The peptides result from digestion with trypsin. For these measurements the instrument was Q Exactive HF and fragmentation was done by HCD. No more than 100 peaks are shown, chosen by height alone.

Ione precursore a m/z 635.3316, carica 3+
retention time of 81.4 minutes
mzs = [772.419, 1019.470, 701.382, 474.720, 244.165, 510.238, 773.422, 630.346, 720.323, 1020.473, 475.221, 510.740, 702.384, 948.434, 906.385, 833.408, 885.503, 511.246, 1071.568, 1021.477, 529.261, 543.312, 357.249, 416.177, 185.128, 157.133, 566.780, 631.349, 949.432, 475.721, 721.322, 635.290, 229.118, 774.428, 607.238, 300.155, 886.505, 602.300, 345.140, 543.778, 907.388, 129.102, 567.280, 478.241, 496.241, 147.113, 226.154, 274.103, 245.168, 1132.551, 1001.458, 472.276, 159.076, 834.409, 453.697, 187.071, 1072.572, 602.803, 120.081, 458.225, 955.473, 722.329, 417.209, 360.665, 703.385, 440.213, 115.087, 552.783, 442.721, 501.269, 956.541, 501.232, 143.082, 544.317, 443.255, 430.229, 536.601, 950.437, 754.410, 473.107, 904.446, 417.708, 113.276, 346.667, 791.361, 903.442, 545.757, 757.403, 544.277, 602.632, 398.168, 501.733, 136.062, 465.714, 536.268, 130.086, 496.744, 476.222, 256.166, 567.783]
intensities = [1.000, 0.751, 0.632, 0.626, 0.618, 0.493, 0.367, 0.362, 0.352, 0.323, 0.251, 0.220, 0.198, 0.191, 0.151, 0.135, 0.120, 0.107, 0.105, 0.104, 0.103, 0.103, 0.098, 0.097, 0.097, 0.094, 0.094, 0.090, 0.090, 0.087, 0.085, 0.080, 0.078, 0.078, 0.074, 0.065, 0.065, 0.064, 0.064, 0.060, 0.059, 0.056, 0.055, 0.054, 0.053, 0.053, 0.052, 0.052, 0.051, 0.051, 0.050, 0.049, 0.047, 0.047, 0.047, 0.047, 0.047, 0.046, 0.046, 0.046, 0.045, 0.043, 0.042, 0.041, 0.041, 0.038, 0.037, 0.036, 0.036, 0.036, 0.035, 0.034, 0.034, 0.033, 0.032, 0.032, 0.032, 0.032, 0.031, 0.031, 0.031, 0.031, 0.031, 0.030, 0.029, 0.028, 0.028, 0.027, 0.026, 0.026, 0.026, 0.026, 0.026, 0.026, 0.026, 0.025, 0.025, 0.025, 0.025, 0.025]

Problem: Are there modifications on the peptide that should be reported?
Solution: Yes, record oxidation on M1 and deamidation on N2.

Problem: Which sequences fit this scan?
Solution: M[+15.9949]N[+0.9840]KSELIDAIAASADIPK [firm]

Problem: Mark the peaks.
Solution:
115.087 → int(AA-CO)
129.102 → y(1)-H2O
130.086 → y(1)-NH3
143.082 → int(AA)
147.113 → y(1)
157.133 → int(AI-CO)
159.076 → int(AS)
185.128 → int(AI)
187.071 → int(DA)
226.154 → y(2)-H2O
229.118 → int(ID)
244.165 → y(2)
245.168 → y(2) M+1
256.166 → int(AIA)
274.103 → int(SAD)
300.155 → int(IDA)
345.140 → int(ASAD)
357.249 → y(3)
360.665 → b(6)(2+)
417.209 → b(7)(2+)
417.708 → b(7)(2+) M+1
443.255 → y(9)(2+)
465.714 → b(8)-H2O(2+)
472.276 → y(4)
474.720 → b(8)(2+)
475.221 → b(8)(2+) M+1
475.721 → b(8)(2+) M+2
476.222 → b(8)(2+) M+3
501.232 → b(9)-H2O(2+)
501.733 → b(9)-H2O(2+) M+1
510.238 → b(9)(2+)
510.740 → b(9)(2+) M+1
511.246 → b(9)(2+) M+2
543.312 → y(5)
544.317 → y(5) M+1
566.780 → b(10)(2+)
567.280 → b(10)(2+) M+1
567.783 → b(10)(2+) M+2
602.300 → b(11)(2+)
602.803 → b(11)(2+) M+1
607.238 → b(5)
630.346 → y(6)
631.349 → y(6) M+1
701.382 → y(7)
702.384 → y(7) M+1
703.385 → y(7) M+2
720.323 → b(6)
721.322 → b(6) M+1
722.329 → b(6) M+2
754.410 → y(8)-H2O
757.403 → y(15)(2+)
772.419 → y(8)
773.422 → y(8) M+1
774.428 → y(8) M+2
833.408 → b(7)
834.409 → b(7) M+1
885.503 → y(9)
886.505 → y(9) M+1
948.434 → b(8)
949.432 → b(8) M+1
950.437 → b(8) M+2
955.473 → b(9)-CH4SO
956.541 → y(10)
1001.458 → b(9)-H2O
1019.470 → b(9)
1020.473 → b(9) M+1
1021.477 → b(9) M+2
1071.568 → y(11)
1072.572 → y(11) M+1
1132.551 → b(10)

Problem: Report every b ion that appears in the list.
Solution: b5, b6, b7, b8, b9, b10 and b11.